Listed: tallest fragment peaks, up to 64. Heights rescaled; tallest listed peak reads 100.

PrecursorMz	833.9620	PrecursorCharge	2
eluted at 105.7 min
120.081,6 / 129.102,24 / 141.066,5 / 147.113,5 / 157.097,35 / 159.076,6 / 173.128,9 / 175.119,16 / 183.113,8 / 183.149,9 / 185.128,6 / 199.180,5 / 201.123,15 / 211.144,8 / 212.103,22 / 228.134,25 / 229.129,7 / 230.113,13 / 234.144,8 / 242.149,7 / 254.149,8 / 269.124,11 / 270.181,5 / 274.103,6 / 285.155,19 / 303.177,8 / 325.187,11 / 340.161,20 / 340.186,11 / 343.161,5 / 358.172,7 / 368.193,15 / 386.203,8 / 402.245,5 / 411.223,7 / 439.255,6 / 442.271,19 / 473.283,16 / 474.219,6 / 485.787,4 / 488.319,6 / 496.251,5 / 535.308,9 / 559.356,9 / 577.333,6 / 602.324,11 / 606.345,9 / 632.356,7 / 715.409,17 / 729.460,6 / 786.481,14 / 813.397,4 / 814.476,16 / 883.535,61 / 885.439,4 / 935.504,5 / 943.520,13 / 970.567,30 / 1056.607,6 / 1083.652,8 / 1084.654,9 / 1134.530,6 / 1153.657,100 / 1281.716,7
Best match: [Carbamyl]-LAGTQPLEVLEAVQR
Probability: 90%
Mods: carbamylation on the N-terminus; Mass error: +2.7 ppm; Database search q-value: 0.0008; Protein: Ubiquitin-like modifier-activating enzyme 1 (UBA1, P22314)
Explained peaks: 129.102 is a1, 141.066 is int GT-H2O, 157.097 is b1, 159.076 is int GT, 175.119 is y1, 183.149 is int PL-CO, 211.144 is int PL, 212.103 is int TQ-H2O, 228.134 is b2, 230.113 is int TQ, 285.155 is b3, 303.177 is y2, 340.186 is int PLE, 358.172 is int AGTQ, 368.193 is b4-H2O, 386.203 is b4, 402.245 is y3, 439.255 is int PLEV, 473.283 is y4, 496.251 is b5-H2O, 577.333 is y10++, 602.324 is y5, 632.356 is y11-H2O++, 715.409 is y6, 814.476 is y7, 943.520 is y8, 1056.607 is y9, 1153.657 is y10, 1281.716 is y11

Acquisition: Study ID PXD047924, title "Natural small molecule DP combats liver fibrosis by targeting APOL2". Species sampled: Homo sapiens. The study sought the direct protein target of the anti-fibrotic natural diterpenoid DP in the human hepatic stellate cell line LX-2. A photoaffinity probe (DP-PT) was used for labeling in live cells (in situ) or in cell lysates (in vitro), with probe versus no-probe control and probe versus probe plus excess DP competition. Experimental condition: strain: LX-2; material: hepatic stellate cells (live-cell labeling); comparison: 20 µM DP-PT probe versus 20 µM DP-PT probe plus 100 µM DP. Protein cleavage by trypsin. Acquired on Q Exactive with HCD.